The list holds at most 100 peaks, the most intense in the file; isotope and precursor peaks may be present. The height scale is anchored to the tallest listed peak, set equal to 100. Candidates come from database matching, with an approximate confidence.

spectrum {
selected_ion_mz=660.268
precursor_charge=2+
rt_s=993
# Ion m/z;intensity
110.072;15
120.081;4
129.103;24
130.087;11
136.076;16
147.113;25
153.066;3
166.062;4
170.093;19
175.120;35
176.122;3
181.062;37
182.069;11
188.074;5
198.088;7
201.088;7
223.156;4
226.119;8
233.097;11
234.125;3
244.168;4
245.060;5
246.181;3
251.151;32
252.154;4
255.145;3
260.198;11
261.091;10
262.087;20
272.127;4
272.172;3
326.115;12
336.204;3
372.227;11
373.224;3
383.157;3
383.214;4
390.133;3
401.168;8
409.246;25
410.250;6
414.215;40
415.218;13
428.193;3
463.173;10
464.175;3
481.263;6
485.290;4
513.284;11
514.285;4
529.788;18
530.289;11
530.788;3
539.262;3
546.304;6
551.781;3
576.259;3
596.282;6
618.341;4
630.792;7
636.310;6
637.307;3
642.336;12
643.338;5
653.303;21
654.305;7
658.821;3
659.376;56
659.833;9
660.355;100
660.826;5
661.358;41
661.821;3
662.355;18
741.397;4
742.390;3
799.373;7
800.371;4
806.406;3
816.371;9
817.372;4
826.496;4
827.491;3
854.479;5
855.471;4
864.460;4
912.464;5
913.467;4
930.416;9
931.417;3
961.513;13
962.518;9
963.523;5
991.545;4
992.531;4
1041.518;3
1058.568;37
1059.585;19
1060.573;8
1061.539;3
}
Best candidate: MEENYGGSYNR [99%]
Modifications: none
Formula: C54H78N16O21S
Theoretical neutral mass: 1318.5248 Da
Bond coverage: 7 of 10
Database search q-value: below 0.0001
Observed mass: 1318.521 Da
Interpreted peaks:
- y1, 175.120
- y4, 539.262
- y5, 596.282
- y6, 653.303
- y7, 816.371
- y8, 930.416
- b2, 261.091
- b3, 390.133
- a2, 233.097
- immonium Y, 136.076
- y1 M+1, 176.122
- y6 M+1, 654.305
- y7 M+1, 817.372
- y8 M+1, 931.417

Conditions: The protein sample was treated with trypsin for digestion. Note that fragmentation was by HCD.